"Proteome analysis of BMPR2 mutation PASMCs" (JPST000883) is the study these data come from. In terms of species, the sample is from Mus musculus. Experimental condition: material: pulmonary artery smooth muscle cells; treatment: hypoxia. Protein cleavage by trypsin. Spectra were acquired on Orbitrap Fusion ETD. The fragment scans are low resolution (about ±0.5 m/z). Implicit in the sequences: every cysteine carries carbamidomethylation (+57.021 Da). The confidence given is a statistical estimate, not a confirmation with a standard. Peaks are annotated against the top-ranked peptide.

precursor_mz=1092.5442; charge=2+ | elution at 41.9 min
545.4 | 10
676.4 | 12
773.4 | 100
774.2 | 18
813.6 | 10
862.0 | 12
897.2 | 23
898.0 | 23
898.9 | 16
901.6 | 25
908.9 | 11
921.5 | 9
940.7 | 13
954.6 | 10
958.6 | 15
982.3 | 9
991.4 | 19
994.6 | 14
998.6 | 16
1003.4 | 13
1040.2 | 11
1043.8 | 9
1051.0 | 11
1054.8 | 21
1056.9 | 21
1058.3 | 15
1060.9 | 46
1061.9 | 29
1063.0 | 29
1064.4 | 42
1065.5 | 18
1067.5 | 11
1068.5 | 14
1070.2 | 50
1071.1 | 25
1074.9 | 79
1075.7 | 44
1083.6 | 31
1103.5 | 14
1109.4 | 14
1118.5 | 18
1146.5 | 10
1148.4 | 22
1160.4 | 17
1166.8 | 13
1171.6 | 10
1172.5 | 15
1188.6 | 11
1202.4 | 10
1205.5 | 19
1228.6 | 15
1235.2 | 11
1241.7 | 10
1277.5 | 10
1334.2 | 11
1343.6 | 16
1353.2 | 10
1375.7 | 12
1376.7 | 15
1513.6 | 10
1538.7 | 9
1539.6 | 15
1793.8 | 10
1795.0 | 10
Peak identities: 545.4 is y5+; 676.4 is y6+; 773.4 is y7+; 774.2 is y7+ iso1; 813.6 is y15++; 901.6 is y8+; 991.4 is y19++; 1064.4 is b11-NH3+; 1065.5 is b11-NH3+ iso1; 1083.6 is prec-H2O++; 1103.5 is y10+; 1375.7 is y13+; 1538.7 is y14+; 1793.8 is y17+; 1795.0 is y17+ iso1
Interpretation: MASTPASYGNTTTKPMGLLSR (almost certain)
Modified residues: none | Molecular formula: C92H154N26O31S2 | Neutral mass: 2183.074 Da